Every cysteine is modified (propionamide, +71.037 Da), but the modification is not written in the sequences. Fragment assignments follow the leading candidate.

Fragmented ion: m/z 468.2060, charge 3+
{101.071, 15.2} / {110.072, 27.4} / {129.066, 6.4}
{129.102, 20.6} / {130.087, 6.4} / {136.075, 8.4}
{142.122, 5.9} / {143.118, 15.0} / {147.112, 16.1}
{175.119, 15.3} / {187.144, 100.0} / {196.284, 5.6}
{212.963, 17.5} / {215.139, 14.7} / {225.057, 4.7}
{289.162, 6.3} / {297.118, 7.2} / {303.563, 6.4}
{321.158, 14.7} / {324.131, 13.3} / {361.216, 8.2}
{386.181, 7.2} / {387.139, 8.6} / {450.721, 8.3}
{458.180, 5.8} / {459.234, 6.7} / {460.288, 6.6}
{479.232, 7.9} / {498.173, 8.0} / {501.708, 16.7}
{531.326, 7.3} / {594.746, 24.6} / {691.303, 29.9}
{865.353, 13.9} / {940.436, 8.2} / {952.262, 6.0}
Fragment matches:
147.112: y1
321.158: y2
479.232: y4
691.303: y6
865.353: y7
501.708: y8^2
594.746: y10^2
215.139: b2
129.102: y1-H2O
130.087: y1-NH3
187.144: a2
324.131: internal-ADH
498.173: internal-ADHC
110.072: imm(H)
Candidate peptides:
- TIADHCPDSACK (confidence 99%)
Formula: C56H91N17O21S2
Theoretical neutral mass: 1401.6017 Da
Precursor mass error: -3.9 ppm
Cleavages seen: 7 of 11
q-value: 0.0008

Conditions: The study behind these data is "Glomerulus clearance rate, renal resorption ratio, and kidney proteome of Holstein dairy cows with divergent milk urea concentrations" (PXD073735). Source species: Bos taurus. The sample: strain: German Holstein; material: kidney cortex and medulla; medium: total mixed ration, 15% crude protein. The proteins had been digested by trypsin. Instrument = Q Exactive HF.